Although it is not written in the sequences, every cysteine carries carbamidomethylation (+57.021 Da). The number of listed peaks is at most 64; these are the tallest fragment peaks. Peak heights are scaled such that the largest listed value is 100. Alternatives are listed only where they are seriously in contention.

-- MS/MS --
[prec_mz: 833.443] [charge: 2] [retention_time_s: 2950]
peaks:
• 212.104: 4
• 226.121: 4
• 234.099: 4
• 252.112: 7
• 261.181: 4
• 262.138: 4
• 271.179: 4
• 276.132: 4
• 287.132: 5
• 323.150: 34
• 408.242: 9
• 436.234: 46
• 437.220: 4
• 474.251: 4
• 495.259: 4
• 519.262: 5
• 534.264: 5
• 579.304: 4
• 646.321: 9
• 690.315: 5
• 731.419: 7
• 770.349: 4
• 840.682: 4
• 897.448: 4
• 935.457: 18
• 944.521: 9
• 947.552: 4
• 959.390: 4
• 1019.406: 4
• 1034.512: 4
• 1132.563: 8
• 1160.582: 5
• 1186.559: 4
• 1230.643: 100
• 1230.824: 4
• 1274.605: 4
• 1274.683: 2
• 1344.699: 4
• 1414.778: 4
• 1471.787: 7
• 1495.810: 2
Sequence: HGGAIPVVPTSEFQAR 0.90
Calculated mass: 1664.8635 Da
Intensity explained: 64%
Cleavages seen: 6 of 15
Observed mass: 1664.871 Da
Fragment ions: 935.457 y8; 1034.512 y9; 1230.643 y11; 1414.778 y13; 1471.787 y14; 252.112 b3; 323.150 b4; 436.234 b5; 731.419 b8; 234.099 b3-H2O; 276.132 internal FQ

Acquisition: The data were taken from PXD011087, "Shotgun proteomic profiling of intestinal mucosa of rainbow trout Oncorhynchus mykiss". Sample: Oncorhynchus mykiss. Conditions of this sample: material: posterior intestinal mucosa; treatment: Yersinia ruckeri biotype 1 (CSF007-82) bath exposure; time: 3 days post exposure; extract: FASP tryptic digest. Digestion protease: trypsin. Instrument | TripleTOF 5600.